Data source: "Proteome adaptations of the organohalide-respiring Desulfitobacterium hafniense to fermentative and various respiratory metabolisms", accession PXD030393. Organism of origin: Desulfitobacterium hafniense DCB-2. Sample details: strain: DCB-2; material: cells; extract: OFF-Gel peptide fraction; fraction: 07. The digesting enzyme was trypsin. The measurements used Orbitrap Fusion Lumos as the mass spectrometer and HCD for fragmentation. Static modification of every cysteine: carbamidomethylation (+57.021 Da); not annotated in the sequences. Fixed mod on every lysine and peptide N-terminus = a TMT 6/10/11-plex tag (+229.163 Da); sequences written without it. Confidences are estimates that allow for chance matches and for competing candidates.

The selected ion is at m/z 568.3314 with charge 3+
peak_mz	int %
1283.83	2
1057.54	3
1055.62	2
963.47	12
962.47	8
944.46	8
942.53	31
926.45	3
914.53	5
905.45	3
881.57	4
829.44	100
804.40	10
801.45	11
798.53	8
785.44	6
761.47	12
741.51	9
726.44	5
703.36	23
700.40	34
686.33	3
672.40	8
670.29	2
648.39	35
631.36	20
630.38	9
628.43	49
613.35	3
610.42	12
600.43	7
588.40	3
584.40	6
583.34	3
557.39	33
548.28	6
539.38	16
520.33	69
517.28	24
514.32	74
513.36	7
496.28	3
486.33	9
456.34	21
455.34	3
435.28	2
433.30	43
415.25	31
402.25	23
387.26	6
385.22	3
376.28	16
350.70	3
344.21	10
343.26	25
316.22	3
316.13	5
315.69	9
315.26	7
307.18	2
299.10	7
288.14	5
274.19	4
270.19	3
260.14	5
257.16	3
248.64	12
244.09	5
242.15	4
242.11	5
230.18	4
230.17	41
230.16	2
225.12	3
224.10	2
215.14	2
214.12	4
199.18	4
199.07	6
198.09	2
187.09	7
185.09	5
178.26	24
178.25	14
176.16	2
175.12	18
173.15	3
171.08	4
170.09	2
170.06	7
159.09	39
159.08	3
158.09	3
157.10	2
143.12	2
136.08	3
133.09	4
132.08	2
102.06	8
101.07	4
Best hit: LITALGTTWDQVR (0.99)
Chemical formula: C74[13C]4H128N19[15N]O22 | Monoisotopic mass: 1701.9617 Da | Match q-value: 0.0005 | Source protein: 2-hydroxyglutaryl-CoA dehydratase D-component (Dhaf_4399, B8FVK2) | Location: 118-130 | Species: Desulfitobacterium hafniense | Neutral mass: 1701.972 Da
Fragment matches: 175.12 (y1); 274.19 (y2); 402.25 (y3); 517.28 (y4); 703.36 (y5); 804.40 (y6); 905.45 (y7); 962.47 (y8); 343.26 (b1); 456.34 (b2); 557.39 (b3); 628.43 (b4); 741.51 (b5); 798.53 (b6); 158.09 (y1-NH3); 257.16 (y2-NH3); 385.22 (y3-NH3); 686.33 (y5-NH3); 944.46 (y8-H2O); 1057.54 (y9-H2O); 539.38 (b3-H2O); 610.42 (b4-H2O); 881.57 (b7-H2O); 315.26 (a1); 600.43 (a4); 242.15 (int(ALG)); 101.07 (imm(Q)); 159.09 (imm(W)); 230.17 (whole tag)